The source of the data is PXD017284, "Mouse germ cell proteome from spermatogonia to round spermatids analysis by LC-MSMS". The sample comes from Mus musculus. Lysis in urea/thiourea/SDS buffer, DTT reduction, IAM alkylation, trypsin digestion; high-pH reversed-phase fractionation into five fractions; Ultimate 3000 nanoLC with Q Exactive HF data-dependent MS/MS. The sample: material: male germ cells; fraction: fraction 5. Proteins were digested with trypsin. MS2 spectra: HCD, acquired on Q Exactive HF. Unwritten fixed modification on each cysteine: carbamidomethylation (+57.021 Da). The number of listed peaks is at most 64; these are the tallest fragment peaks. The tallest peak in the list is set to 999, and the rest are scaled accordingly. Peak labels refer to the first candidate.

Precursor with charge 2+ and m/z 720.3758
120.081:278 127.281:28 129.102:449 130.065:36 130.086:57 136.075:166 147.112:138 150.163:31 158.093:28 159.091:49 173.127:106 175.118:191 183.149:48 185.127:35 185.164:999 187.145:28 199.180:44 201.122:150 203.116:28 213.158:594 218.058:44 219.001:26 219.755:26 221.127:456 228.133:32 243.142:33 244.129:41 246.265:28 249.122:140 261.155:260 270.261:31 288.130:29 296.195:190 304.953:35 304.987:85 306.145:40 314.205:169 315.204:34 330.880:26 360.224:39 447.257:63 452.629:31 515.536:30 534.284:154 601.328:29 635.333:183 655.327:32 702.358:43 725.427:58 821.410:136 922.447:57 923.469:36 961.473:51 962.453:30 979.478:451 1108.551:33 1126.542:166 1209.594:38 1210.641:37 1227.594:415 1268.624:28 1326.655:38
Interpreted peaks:
y1	147.112
y2	261.155
y3	360.224
y4	447.257
y5	534.284
y6	635.333
y7	821.410
y8	922.447
y9	979.478
y10	1126.542
y11	1227.594
y12	1326.655
b2	213.158
b3	314.205
y1-H2O	129.102
y1-NH3	130.086
y2-H2O	243.142
y2-NH3	244.129
y9-H2O	961.473
y9-NH3	962.453
y10-H2O	1108.551
y11-H2O	1209.594
y12-NH3++	655.327
b3-H2O	296.195
b6-H2O	601.328
a2	185.164
VT-CO internal	173.127
VT internal	201.122
TF-CO internal	221.127
TF internal	249.122
TW internal	288.130
TFG internal	306.145
F immonium	120.081
W immonium	159.091
Potential peptides:
1. IVTFGTWTSSVNK | 99%
Modifications: none; Monoisotopic mass: 1438.7456 Da; Bonds covered: 12 of 12; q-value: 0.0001; Neutral mass: 1438.737 Da; Order taken from the database: none